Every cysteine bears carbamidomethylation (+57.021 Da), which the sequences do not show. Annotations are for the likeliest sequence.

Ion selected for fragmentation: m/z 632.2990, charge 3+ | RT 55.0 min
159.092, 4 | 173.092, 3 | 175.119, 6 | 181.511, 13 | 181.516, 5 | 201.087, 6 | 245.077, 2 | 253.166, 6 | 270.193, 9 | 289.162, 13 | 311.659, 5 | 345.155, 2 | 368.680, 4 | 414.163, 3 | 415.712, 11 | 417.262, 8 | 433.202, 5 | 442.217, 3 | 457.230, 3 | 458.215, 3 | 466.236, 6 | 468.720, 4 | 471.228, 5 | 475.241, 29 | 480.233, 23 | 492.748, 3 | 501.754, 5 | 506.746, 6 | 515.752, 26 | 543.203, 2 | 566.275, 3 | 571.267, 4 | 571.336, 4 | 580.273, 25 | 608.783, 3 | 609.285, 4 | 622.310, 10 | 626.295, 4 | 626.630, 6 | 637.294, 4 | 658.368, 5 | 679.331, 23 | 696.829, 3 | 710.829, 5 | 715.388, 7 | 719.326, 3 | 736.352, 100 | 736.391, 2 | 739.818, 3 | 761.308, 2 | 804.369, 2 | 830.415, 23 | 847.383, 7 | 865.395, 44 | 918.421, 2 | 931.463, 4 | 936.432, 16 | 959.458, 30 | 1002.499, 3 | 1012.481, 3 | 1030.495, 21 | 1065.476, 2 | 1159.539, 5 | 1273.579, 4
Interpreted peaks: 159.09 immonium W | 173.09 int. EA-CO | 175.12 y1+ | 201.09 int. EA | 245.08 int. DE | 253.17 b2-NH3+ | 270.19 b2+ | 289.16 y2+ | 311.66 y4++ | 368.68 y6++ | 414.16 int. PGSGD | 415.71 b8++ | 417.26 b3+ | 433.20 y7++ | 457.23 y3-H2O+ | 458.22 y3-NH3+ | 468.72 y8++ | 471.23 b9-H2O++ | 475.24 y3+ | 480.23 b9++ | 506.75 b10-H2O++ | 515.75 b10++ | 543.20 int. PGSGDE | 571.27 b11-H2O++ | 571.34 b5+ | 580.27 b11++ | 608.78 b12++ | 609.29 b12++ M+1 | 622.31 y4+ | 626.30 prec-H2O+++ | 626.63 prec-NH3+++ | 637.29 b13++ | 658.37 b6+ | 679.33 y5+ | 710.83 b14++ | 715.39 b7+ | 719.33 y6-NH3+ | 736.35 y6+ | 739.82 y14++ | 830.42 b8+ | 847.38 y7-H2O+ | 865.40 y7+ | 918.42 y8-H2O+ | 931.46 a9+ | 936.43 y8+ | 959.46 b9+ | 1002.50 a10+ | 1012.48 b10-H2O+ | 1030.50 b10+ | 1065.48 y9+ | 1159.54 b11+ | 1273.58 b13+
Candidate peptides:
1. LRFPGSGDEAEGGFWNR - 99%
Molecular formula: C84H119N25O26; Monoisotopic mass: 1893.8758 Da; Precursor mass error: -0.3 ppm; Explained intensity: 92%; Bonds covered: 14 of 16; Taxon: Chlamydomonas reinhardtii; Observed mass: 1893.875 Da; Order taken from the database: L1-R2, P4-G5

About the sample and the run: The sample derives from Chlamydomonas reinhardtii. Deciliated cilia cross-linked in situ with 1 mM DSSO, acetone precipitated, reduced, alkylated, digested with trypsin/LysC, C18 desalted, fractionated by Superdex 30 size exclusion chromatography; Orbitrap Eclipse LC-MS with FAIMS at several compensation voltages. Sample details: strain: CC-4422 (dhc1b-3, mt+); genotype: dhc1b-3 temperature-sensitive dynein-2 heavy chain mutant; material: cilia; treatment: 34 °C for 10 hours, in situ DSSO cross-linking; medium: Tris-acetate-phosphate (TAP); extract: DSSO cross-linked peptides, size exclusion chromatography fraction; fraction: SEC B12. Digested with trypsin. Instrument: Orbitrap Eclipse.